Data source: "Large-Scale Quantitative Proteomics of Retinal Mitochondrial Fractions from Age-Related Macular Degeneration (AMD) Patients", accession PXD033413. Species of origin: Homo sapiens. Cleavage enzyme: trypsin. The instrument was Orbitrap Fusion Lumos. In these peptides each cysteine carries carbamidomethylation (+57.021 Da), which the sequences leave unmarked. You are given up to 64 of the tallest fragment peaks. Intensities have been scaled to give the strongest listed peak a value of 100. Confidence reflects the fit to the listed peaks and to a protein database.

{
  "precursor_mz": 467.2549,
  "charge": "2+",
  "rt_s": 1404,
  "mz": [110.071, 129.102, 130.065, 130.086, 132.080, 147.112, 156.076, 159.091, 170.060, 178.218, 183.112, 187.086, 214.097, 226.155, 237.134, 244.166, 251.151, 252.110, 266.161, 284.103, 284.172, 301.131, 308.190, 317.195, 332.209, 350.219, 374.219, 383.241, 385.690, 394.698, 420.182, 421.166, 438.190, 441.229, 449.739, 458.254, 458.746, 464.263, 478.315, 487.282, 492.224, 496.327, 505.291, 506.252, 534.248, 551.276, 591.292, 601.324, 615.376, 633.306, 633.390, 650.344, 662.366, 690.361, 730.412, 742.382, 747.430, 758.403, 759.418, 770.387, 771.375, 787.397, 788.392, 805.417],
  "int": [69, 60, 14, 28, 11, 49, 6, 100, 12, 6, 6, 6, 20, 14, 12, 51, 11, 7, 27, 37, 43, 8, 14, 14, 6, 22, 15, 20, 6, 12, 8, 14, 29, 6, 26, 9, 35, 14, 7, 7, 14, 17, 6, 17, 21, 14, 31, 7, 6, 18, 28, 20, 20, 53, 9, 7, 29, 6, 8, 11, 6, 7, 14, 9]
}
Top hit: WNHLVHK
Certainty: 99%
Mods: none
Chemical formula: C44H64N14O9
Calculated monoisotopic mass: 932.4981 Da
Precursor error: -3.0 ppm
Backbone bonds with an ion: 6 of 6
Source protein: Acyl-CoA 6-desaturase (FADS2, O95864)
Species: Homo sapiens
Observed mass: 932.495 Da
Identified fragments:
y1	147.112
y2	284.172
y3	383.241
y4	496.327
y5	633.390
y5++	317.195
y6	747.430
y6++	374.219
b2	301.131
b3	438.190
b4	551.276
b5	650.344
b6	787.397
y1-H2O	129.102
y1-NH3	130.086
y2-H2O	266.161
y4-H2O	478.315
y6-NH3	730.412
b2-NH3	284.103
b3-H2O	420.182
b3-NH3	421.166
b4-NH3	534.248
b6-NH3++	385.690
precursor-H2O++	458.254
precursor-NH3++	458.746
int(VH)	237.134
int(HL)	251.151
int(NH)	252.110
int(HLV)	350.219
int(NHLV)	464.263
int(HLVH)	487.282
imm H	110.071
imm W	159.091